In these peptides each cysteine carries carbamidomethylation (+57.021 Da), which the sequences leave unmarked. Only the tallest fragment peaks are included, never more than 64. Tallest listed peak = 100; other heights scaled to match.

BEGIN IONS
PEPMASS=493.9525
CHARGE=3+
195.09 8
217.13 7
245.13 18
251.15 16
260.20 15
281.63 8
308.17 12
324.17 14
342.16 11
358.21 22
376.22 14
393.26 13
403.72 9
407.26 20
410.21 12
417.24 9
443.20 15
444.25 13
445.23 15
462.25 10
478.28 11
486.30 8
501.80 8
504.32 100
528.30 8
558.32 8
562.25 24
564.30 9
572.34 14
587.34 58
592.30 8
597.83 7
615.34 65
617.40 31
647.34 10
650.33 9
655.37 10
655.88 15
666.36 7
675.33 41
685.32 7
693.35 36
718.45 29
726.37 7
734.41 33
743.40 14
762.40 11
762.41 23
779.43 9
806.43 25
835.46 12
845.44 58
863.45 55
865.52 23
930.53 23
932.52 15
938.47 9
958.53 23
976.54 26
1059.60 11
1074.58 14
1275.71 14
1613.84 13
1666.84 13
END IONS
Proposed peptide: GLLHGHFTLPFLK
Confidence: 99%
Modified residues: none
Elemental formula: C73H110N18O15
Monoisotopic mass: 1478.8398 Da
Precursor error: -2.8 ppm
Bond coverage: 9 of 12
From protein: Elongator complex protein 1 (Elp1, Q7TT37)
Protein positions: 272-284
Species: Mus musculus
Residues whose order the peaks leave open: G1-L2, L3-H4, L12-K13
Annotated peaks: int(HG) 195.09 | int(PF-CO) 217.13 | int(PF) 245.13 | int(LH) 251.15 | y(2)+ 260.20 | b(6)++ 308.17 | int(GHF) 342.16 | int(LPF) 358.21 | y(3)+ 407.26 | int(GHFT) 443.20 | int(LHGH) 445.23 | b(5)+ 478.28 | y(8)++ 501.80 | y(4)+ 504.32 | b(10)-H2O++ 528.30 | a(6)+ 587.34 | b(6)+ 615.34 | y(5)+ 617.40 | y(11)++ 655.37 | y(6)+ 718.45 | a(7)+ 734.41 | b(7)+ 762.41 | a(8)+ 835.46 | b(8)-H2O+ 845.44 | b(8)+ 863.45 | y(7)+ 865.52 | b(9)-H2O+ 958.53 | b(9)+ 976.54 | y(9)+ 1059.60

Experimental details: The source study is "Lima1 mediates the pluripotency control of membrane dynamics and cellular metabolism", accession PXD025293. Origin (species): Mus musculus. Sample conditions: treatment: proximity-dependent biotinylation of Lima1 interactors; extract: anti-biotin antibody enrichment of biotinylated peptides. The enzyme used for digestion was trypsin. MS used: timsTOF Pro. Fragment m/z values are singly charged equivalents where a charge could be assigned, and as recorded otherwise.